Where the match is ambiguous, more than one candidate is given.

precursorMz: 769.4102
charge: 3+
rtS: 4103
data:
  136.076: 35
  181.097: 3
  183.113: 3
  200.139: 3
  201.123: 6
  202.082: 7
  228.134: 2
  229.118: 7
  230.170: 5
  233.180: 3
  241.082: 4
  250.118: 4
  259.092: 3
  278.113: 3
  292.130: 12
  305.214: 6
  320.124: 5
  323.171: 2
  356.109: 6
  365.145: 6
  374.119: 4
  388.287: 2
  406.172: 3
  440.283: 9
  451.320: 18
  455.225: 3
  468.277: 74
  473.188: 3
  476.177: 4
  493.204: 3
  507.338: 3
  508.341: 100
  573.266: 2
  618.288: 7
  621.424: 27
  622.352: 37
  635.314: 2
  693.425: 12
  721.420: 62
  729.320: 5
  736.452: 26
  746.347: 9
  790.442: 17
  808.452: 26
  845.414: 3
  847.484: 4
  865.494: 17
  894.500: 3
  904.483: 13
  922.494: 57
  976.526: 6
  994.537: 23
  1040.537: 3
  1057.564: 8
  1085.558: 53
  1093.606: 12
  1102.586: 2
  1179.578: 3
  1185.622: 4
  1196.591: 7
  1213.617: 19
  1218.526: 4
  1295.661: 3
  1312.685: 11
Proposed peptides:
#1 [+304.2071]-YPGVSNYQVEEDIGK[+304.2071], 99%
Modified residues: a TMTpro tag on the N-terminus and a TMTpro tag on K15 | Chemical formula: C91[13C]14H162N20[15N]4O33 | Calculated monoisotopic mass: 2305.2087 Da | Intensity explained: 92% | Backbone bonds with an ion: 13 of 14 | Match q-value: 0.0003 | Residues whose order the peaks leave open: P2-G3
Labelled peaks:
136.076 immonium Y
200.139 internal QV-CO
201.123 internal VE-CO
202.082 internal SN
228.134 internal QV
229.118 internal VE
241.082 internal EE-H2O
250.118 internal NY-CO
259.092 internal EE
278.113 internal NY
292.130 internal YQ
305.214 tag ion
356.109 internal EED-H2O
365.145 internal SNY
374.119 internal EED
406.172 internal NYQ
440.283 a1+
451.320 y1+
455.225 internal PGVSN
468.277 b1+
473.188 internal VEED
493.204 internal SNYQ
508.341 y2+
618.288 internal PGVSNY
621.424 y3+
622.352 b3+
693.425 a4+
721.420 b4+
736.452 y4+
790.442 b5-H2O+
808.452 b5+
847.484 y5-H2O+
865.494 y5+
894.500 a6+
904.483 b6-H2O+
922.494 b6+
976.526 y6-H2O+
994.537 y6+
1057.564 a7+
1085.558 b7+
1093.606 y7+
1185.622 a8+
1196.591 b8-NH3+
1213.617 b8+
1295.661 b9-NH3+
1312.685 b9+

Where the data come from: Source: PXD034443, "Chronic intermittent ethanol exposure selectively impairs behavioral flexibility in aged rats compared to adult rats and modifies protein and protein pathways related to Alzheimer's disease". The sample originates from Rattus norvegicus. Experimental condition: material: hippocampus; time: young adult (8 weeks old at start); tmt mix: ethanol gavage and water gavage rats; fraction: 20. Proteins were subjected to digestion with trypsin. Instrument: Q Exactive HF.